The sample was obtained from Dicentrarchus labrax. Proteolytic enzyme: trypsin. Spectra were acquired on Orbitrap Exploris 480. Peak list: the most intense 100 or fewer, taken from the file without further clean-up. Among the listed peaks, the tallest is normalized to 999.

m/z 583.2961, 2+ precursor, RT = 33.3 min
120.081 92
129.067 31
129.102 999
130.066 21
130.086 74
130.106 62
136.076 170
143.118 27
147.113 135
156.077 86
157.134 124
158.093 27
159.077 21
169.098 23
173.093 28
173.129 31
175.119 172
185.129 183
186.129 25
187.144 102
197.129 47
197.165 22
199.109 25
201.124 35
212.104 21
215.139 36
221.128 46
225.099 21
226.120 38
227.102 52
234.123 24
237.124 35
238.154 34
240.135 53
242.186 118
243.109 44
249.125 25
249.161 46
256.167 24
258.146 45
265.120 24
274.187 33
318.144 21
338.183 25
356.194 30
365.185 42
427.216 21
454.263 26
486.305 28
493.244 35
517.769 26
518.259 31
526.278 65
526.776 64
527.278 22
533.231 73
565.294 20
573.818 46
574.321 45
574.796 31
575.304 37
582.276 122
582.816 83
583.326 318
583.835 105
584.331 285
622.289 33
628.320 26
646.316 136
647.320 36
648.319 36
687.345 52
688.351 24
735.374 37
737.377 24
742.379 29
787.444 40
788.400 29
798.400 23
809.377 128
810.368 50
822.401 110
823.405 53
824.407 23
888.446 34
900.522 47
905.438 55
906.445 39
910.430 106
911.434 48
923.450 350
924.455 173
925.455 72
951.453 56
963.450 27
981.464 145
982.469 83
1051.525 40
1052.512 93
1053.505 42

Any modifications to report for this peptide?
No reportable modification.

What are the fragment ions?
y1 at 175.119; y4 at 533.231; y5 at 646.316; y6 at 809.377; y7 at 910.430; y8 at 981.464; y9 at 1052.512; b2 at 185.129; b3 at 256.167; y1-NH3 at 158.093; y8-H2O at 963.450; b3-H2O at 238.154; a2 at 157.134; imm(Y) at 136.076; y5 iso1 at 647.320; y7 iso1 at 911.434; y8 iso1 at 982.469

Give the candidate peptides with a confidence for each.
LAATYINEDR
Est. probability: 0.99

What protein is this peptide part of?
Cystatin fetuin-B-type domain-containing protein (si:ch211-262h13.5, A0A8C4HMV3), residues 50 to 59.

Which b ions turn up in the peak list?
b2 and b3.

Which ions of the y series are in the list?
y1, y4, y5, y6, y7, y8 and y9.